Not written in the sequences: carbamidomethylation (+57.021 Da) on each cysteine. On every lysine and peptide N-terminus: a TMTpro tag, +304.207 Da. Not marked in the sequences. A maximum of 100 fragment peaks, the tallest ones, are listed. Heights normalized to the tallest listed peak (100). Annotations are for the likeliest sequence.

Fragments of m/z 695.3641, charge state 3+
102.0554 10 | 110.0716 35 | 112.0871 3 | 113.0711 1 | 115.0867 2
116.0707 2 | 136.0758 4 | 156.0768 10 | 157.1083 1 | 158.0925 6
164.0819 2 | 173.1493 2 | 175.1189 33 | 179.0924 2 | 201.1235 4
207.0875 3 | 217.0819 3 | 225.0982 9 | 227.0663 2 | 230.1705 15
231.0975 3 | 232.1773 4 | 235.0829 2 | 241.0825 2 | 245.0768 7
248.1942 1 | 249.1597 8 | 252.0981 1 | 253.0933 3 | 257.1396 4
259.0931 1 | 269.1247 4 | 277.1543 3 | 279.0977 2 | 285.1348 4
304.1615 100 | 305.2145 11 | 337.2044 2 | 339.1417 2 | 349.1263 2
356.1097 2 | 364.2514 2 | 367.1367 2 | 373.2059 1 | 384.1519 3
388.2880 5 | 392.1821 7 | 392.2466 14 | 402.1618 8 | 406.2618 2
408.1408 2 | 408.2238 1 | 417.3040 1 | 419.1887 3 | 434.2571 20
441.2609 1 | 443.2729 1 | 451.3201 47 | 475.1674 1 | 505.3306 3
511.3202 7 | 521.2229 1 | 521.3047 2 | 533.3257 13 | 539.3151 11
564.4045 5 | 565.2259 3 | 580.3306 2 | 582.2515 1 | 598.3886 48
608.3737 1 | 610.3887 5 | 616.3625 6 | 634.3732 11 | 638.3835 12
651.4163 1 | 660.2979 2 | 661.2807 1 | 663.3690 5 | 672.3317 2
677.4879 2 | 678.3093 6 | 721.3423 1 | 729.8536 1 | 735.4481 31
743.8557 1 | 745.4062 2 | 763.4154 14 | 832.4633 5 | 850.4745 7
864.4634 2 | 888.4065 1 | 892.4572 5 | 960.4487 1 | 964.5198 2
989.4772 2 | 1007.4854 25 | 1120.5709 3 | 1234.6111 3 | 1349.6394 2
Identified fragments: 451.3201 = y1, 598.3886 = y2, 735.4481 = y3, 850.4745 = y4, 964.5198 = y5, 434.2571 = b1, 533.3257 = b2, 634.3732 = b3, 763.4154 = b4, 892.4572 = b5, 1007.4854 = b6, 1120.5709 = b7, 1234.6111 = b8, 1349.6394 = b9, 743.8557 = b10 2+, 832.4633 = y4-H2O, 616.3625 = b3-H2O, 745.4062 = b4-H2O, 989.4772 = b6-H2O, 406.2618 = a1, 505.3306 = a2, 864.4634 = a5, 201.1235 = int(VT), 217.0819 = int(ED-CO), 225.0982 = int(N(deam)H-CO), 227.0663 = int(ED-H2O), 231.0975 = int(TE), 241.0825 = int(EE-H2O), 245.0768 = int(ED), 253.0933 = int(N(deam)H), 257.1396 = int(HF-CO), 259.0931 = int(EE), 285.1348 = int(HF), 367.1367 = int(NN(deam)H), 475.1674 = int(TEED), 102.0554 = Imm-E, 110.0716 = Imm-H, 305.2145 = whole tag
ID: EVTEEDLNN(deam)HFK
Posterior probability: 98%
PTMs: deamidation on N9; Elemental formula: C79[13C]14H144N18[15N]4O31; Monoisotopic mass: 2083.0719 Da; Explained intensity: 51%; Backbone bonds with an ion: 11 of 11; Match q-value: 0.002; Neutral mass: 2083.070 Da; Order taken from the database: none

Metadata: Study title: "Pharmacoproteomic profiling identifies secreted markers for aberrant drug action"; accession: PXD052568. Organism(s): Homo sapiens. The study profiled the effects of 46 drugs and 8 tool compounds with different levels of liver-injury concern on the secretome of HepaRG hepatocyte-like cells, using TMT-based proteomics. Intracellular thermal proteome profiling was used to link dysregulated mechanisms to extracellular markers. Conditions of this sample: strain: HepaRG. The peptides come from proteins digested with trypsin.